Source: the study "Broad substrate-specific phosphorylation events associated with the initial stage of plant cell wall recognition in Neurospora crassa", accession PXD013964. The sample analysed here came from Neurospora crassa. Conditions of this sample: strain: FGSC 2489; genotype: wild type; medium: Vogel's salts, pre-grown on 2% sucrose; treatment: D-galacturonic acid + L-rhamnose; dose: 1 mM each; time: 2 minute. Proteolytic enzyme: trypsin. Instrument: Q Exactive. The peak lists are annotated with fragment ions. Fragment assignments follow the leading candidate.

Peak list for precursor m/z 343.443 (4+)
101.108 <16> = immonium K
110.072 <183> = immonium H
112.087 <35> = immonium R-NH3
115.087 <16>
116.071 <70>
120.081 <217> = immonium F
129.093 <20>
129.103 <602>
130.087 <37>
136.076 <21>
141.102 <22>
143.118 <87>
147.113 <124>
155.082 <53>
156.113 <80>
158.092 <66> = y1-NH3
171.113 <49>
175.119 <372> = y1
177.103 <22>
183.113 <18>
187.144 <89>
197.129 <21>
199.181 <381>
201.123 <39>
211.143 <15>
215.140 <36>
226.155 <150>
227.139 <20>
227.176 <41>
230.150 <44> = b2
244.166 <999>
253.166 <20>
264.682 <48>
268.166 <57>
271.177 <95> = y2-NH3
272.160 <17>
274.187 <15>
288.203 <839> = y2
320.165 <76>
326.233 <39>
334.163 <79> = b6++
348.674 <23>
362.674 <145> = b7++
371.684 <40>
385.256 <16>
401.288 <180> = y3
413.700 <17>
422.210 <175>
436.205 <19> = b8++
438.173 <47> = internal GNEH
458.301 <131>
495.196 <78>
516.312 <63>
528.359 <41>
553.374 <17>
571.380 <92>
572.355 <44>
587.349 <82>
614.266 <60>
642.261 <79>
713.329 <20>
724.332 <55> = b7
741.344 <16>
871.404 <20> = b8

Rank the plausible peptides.
TKGNEHGFVILR (99%)

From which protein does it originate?
Phospho-2-dehydro-3-deoxyheptonate aldolase (aro-6, Q7S715), residues 229 to 240.

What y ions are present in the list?
y1, y2 and y3.

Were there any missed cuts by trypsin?
1 in total, after K2.